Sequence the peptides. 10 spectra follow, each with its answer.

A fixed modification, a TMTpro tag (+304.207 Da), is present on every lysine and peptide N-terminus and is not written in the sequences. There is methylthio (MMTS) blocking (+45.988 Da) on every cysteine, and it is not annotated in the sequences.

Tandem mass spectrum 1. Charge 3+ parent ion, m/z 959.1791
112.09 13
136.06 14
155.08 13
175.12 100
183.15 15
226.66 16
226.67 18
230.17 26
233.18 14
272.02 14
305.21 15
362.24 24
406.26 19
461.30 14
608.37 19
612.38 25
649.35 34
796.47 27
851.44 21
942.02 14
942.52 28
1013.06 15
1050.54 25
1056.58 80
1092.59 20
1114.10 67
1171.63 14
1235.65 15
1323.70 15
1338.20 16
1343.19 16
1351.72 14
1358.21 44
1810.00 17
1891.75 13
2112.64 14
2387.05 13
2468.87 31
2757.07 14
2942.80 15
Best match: TGADTTAAGPLFQQRPYPSPGAVLR (90%)
Theoretical neutral mass: 2874.5313 Da
Share of listed intensity explained: 56%
Order taken from the database: G2-A3, P10-R15, P16-Y17, P18-S19, P20-L24
Assigned peaks:
mz,ion
175.12,y1
1056.58,y10
1114.10,y21++
649.35,b4
942.52,y9-NH3
796.47,y8
1050.54,b9
612.38,y6
851.44,b6
406.26,b1
305.21,cleaved tag
1235.65,y24++
1013.06,y19++
1171.63,y22++
942.02,y17++
155.08,int. GP
112.09,imm R-NH3

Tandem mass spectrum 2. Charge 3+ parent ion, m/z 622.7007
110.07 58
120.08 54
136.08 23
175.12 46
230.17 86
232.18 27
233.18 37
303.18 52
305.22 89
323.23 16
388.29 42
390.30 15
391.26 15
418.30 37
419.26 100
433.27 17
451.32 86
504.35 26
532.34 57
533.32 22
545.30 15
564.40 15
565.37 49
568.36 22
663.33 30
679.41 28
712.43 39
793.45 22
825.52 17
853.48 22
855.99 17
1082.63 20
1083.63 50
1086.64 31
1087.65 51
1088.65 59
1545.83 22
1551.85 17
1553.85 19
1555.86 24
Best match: IDINKEIEQR (99%)
Theoretical neutral mass: 1865.0868 Da
Share of listed intensity explained: 23%
Order taken from the database: I3-E6, I7-E8
Assigned peaks:
mz,ion
305.22,cleaved tag
1088.65,y6-H2O
303.18,y2
175.12,y1
418.30,b1
533.32,b2
390.30,a1
545.30,y4

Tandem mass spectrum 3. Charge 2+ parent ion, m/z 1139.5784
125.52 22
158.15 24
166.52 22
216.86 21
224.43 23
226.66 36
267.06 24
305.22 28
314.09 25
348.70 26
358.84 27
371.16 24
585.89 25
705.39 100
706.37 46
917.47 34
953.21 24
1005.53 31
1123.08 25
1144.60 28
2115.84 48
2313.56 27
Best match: DTANWLEINPDTGAISTR (90%)
Theoretical neutral mass: 2277.1562 Da
Share of listed intensity explained: 39%
Order taken from the database: D1-N4, W5-L6, I8-N9, P10-D11, T12-R18
Assigned peaks:
mz,ion
705.39,y7
706.37,b4
917.47,y9
1005.53,b6
305.22,cleaved tag
1144.60,y11

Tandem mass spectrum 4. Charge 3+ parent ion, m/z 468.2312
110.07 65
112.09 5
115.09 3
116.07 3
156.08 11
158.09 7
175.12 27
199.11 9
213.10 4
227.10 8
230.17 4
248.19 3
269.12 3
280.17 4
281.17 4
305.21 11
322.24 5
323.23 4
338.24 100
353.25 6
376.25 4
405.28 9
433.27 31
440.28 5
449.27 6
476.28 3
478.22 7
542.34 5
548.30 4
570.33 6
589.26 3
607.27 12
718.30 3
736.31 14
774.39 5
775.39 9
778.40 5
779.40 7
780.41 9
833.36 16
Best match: QHPEESSER (99%)
Theoretical neutral mass: 1401.6809 Da
Share of listed intensity explained: 55%
Order taken from the database: S6-E8
Assigned peaks:
mz,ion
110.07,imm H
433.27,b1
175.12,y1
833.36,y7
736.31,y6
607.27,y5
305.21,cleaved tag
405.28,a1
199.11,int. PE-CO
227.10,int. PE
478.22,y4
158.09,y1-NH3
779.40,b4-NH3
570.33,b2
542.34,a2
112.09,imm R-NH3
718.30,y6-H2O
589.26,y5-H2O

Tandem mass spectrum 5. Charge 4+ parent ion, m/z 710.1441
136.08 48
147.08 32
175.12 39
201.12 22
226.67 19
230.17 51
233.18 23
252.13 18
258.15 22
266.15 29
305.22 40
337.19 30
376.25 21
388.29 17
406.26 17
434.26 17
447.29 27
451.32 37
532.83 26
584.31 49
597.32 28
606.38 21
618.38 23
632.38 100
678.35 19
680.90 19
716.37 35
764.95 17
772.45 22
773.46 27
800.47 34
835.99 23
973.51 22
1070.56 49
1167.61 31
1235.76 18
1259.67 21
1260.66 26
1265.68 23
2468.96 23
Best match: AAPRPAPVAQPPAAAPPSAVGSSAAAPR (90%)
Theoretical neutral mass: 2836.5632 Da
Share of listed intensity explained: 53%
Order taken from the database: P3-V8, A9-Q10, P12-A13, S18-V20, G21-P27
Assigned peaks:
mz,ion
632.38,b10++
1070.56,y12
584.31,y13++
305.22,cleaved tag
175.12,y1
716.37,y8
800.47,b14++
1167.61,y13
337.19,int. PPAA
266.15,int. PAP
447.29,b2
532.83,b8++
835.99,b15++
973.51,y11
258.15,int. SAV
376.25,b1
680.90,b11++
764.95,b13++

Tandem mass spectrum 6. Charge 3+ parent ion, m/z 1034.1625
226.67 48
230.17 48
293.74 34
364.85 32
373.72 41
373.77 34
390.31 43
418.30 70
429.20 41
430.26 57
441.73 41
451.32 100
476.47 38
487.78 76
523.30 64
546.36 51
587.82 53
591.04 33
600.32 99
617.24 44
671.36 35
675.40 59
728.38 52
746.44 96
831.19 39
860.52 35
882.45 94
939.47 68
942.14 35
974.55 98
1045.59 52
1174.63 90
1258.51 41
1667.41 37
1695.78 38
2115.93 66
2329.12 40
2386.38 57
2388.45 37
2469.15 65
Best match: LQEALDAEMLEDEAGGGGAGPGGACK (99%)
Theoretical neutral mass: 3099.4808 Da
Share of listed intensity explained: 50%
Order taken from the database: L5-D6, M9-A19, P21-G22
Assigned peaks:
mz,ion
451.32,y1
600.32,y2
974.55,b6
746.44,b4
882.45,y6
1174.63,b8
418.30,b1
939.47,y7
675.40,b3
728.38,y4
1045.59,b7
546.36,b2
390.31,a1
429.20,int. EALD
441.73,y6++
671.36,y3

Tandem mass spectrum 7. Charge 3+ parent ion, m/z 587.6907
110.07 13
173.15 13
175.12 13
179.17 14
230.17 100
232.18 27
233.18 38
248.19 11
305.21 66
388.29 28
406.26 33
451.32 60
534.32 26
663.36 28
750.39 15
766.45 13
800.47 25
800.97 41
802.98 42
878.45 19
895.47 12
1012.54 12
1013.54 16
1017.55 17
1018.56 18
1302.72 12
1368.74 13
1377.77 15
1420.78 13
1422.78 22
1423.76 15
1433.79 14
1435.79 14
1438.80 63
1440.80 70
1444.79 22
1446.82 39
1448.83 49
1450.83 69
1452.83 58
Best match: TQESQKK (99%)
Theoretical neutral mass: 1760.0614 Da
Share of listed intensity explained: 21%
Order taken from the database: none
Assigned peaks:
mz,ion
305.21,cleaved tag
451.32,y1
406.26,b1
663.36,b3
534.32,b2
878.45,b5
750.39,b4

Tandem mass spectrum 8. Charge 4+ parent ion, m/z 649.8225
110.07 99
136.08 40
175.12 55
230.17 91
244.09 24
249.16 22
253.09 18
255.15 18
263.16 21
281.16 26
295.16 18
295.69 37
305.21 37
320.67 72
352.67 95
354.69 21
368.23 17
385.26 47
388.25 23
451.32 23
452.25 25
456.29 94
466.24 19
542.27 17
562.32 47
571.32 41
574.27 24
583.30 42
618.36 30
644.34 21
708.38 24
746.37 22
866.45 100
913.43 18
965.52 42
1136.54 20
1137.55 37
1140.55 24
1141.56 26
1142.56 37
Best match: M(ox)HDLNTDQENLVGTHDAPIR (99%)
Theoretical neutral mass: 2595.2672 Da
Share of listed intensity explained: 53%
Order taken from the database: L4-N5, T6-D7, Q8-L11, G13-T14, P18-I19
Assigned peaks:
mz,ion
866.45,y8
110.07,imm H
352.67,b3++
456.29,y4
175.12,y1
385.26,y3
965.52,y9
571.32,y5
305.21,cleaved tag
452.25,b1
244.09,int. DQ
708.38,y6
574.27,b7++
354.69,y6++
466.24,b5++
253.09,int. HD
295.16,b2++
368.23,y3-NH3

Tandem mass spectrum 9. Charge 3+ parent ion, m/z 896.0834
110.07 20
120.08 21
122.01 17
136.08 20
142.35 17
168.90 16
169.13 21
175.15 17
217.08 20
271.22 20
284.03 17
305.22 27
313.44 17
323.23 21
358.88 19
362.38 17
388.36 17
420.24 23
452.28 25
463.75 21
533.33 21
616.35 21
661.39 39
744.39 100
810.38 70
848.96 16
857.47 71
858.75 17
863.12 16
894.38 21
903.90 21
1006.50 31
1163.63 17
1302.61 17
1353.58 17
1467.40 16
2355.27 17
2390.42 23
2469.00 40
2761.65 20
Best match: DLQCPVLQSSELEGTPEVSCR (90%)
Theoretical neutral mass: 2685.2443 Da
Share of listed intensity explained: 23%
Order taken from the database: P5-V6, L7-E13, G14-R21
Assigned peaks:
mz,ion
810.38,b4
661.39,b3
1006.50,b6
305.22,cleaved tag
420.24,b1
533.33,b2
894.38,y8

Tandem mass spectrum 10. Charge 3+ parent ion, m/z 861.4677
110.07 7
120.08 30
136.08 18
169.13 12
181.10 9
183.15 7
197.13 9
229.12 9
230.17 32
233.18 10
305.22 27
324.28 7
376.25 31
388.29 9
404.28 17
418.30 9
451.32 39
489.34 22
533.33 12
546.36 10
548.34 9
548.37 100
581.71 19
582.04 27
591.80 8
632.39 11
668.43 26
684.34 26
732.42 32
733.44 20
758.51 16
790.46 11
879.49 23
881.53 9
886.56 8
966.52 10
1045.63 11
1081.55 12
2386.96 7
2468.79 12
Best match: AIGGEFSDTNAAVEGTPLPK (99%)
Theoretical neutral mass: 2581.3885 Da
Share of listed intensity explained: 51%
Order taken from the database: G4-E5, T9-V13, E14-T16, P17-L18
Assigned peaks:
mz,ion
548.37,y2
451.32,y1
732.42,b5
376.25,b1
120.08,imm F
305.22,cleaved tag
879.49,b6
489.34,b2
758.51,y4
1081.55,b8
1045.63,y7
966.52,b7
546.36,b3
229.12,int. VE

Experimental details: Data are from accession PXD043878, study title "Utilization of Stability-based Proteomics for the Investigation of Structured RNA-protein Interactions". Material from Homo sapiens was analysed. Recorded for this sample: strain: LNCaP; material: nuclear lysate. Protein cleavage by trypsin. Instrument used: Orbitrap Exploris 480. Fragmentation used: HCD.